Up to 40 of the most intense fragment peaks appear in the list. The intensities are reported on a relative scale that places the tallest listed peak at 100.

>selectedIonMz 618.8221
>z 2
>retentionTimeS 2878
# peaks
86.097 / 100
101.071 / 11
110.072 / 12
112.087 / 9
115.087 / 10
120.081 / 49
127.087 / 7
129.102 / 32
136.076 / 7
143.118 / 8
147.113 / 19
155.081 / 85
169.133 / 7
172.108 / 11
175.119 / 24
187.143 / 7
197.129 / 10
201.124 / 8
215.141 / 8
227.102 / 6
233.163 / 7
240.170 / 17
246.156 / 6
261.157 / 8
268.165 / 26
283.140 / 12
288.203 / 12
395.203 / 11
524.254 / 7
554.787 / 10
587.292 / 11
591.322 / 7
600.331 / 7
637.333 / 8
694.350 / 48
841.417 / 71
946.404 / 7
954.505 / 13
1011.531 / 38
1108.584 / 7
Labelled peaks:
m/z 175.119: y(1)
m/z 395.203: y(3)
m/z 524.254: y(4)
m/z 637.333: y(5)
m/z 694.350: y(6)
m/z 841.417: y(7)
m/z 954.505: y(8)
m/z 1011.531: y(9)
m/z 1108.584: y(10)
m/z 554.787: y(10)++
m/z 283.140: b(4)
m/z 101.071: a(2)
m/z 127.087: internal-PG-CO
m/z 155.081: internal-PG
m/z 268.165: internal-PGI
m/z 86.097: immonium L/I
m/z 112.087: immonium R-NH3
m/z 120.081: immonium F
m/z 136.076: immonium Y
Call: GAPGIFGLEGYR - 0.99
Mods: none
Formula: C57H85N15O16
Explained intensity: 71%
Order not fixed by the main ion series: G1-A2, G10-Y11

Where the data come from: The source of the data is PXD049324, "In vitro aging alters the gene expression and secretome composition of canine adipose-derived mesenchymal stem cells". The material is from Canis lupus familiaris. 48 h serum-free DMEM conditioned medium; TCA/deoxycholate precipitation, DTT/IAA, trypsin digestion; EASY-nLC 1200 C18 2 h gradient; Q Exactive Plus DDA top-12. Sample conditions: strain: adipose-derived mesenchymal stem cells; material: secretome (conditioned culture medium); health: healthy donor; medium: serum-free DMEM low glucose, 48 h; extract: TCA/deoxycholate protein precipitation, trypsin digest. Enzymatic digestion was performed using trypsin. The mass spectrometer was Q Exactive Plus.